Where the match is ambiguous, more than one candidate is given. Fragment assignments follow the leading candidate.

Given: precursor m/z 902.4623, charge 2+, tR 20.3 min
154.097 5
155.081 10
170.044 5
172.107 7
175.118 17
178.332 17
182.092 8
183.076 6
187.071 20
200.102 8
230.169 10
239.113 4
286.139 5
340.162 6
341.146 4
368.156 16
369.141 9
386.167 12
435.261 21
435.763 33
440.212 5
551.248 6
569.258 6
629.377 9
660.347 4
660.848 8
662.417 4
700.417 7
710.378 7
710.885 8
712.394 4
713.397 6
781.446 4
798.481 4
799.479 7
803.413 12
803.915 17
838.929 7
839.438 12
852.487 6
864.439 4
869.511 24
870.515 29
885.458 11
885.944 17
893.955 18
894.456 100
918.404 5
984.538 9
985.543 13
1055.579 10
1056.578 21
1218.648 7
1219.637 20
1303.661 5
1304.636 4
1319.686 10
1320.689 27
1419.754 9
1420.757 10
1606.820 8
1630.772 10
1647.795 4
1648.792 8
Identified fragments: y1 175.118; y4 798.481; y5 869.511; y6 984.538; y7 1055.579; y8 1218.648; y9 1319.686; y9++ 660.347; b2 200.102; b4 386.167; y4-NH3 781.446; y5-NH3 852.487; b2-H2O 182.092; b2-NH3 183.076; b3-H2O 239.113; b4-H2O 368.156; b4-NH3 369.141; b6-NH3 569.258; a2 172.107; precursor-NH3++ 893.955; GEV internal 286.139; whole tag 230.169
Shortlist:
#1 QAGEVTYADAHK(+229.16)ER (very high)
Molecular formula: C74[13C]4H123N22[15N]O26
Precursor mass error: -0.8 ppm
Explained intensity: 27%
Bonds covered: 9 of 13
Precursor neutral mass: 1802.910 Da

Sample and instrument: The material is from Homo sapiens. The sample: material: cultured cells. The enzyme used for digestion was trypsin. Tandem mass spectra were obtained on Orbitrap Fusion Lumos by means of HCD fragmentation.